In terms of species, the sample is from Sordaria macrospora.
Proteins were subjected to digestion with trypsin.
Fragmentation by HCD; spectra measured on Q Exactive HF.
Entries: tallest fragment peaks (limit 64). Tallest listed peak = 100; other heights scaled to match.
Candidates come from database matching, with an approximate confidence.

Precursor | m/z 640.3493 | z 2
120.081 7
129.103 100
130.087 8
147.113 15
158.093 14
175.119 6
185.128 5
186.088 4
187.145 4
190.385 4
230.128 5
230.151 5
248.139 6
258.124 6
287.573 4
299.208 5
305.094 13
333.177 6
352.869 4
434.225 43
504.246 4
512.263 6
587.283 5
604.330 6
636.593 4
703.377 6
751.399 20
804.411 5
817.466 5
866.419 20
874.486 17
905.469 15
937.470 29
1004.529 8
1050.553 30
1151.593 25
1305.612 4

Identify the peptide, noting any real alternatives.
1. KTLADFGITGEK [firm, 99%]

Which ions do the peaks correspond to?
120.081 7 imm(F)
129.103 100 y1-H2O
130.087 8 y1-NH3
147.113 15 y1
158.093 14 ?
175.119 6 ?
185.128 5 internal-LA
186.088 4 ?
187.145 4 ?
190.385 4 ?
230.128 5 ?
230.151 5 b2
248.139 6 ?
258.124 6 ?
287.573 4 ?
299.208 5 ?
305.094 13 ?
333.177 6 y3
352.869 4 ?
434.225 43 y4
504.246 4 ?
512.263 6 ?
587.283 5 ?
604.330 6 y6
636.593 4 ?
703.377 6 ?
751.399 20 y7
804.411 5 ?
817.466 5 ?
866.419 20 y8
874.486 17 ?
905.469 15 ?
937.470 29 y9
1004.529 8 b10
1050.553 30 y10
1151.593 25 y11
1305.612 4 ?

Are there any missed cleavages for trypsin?
Count: 1. Location: after K1.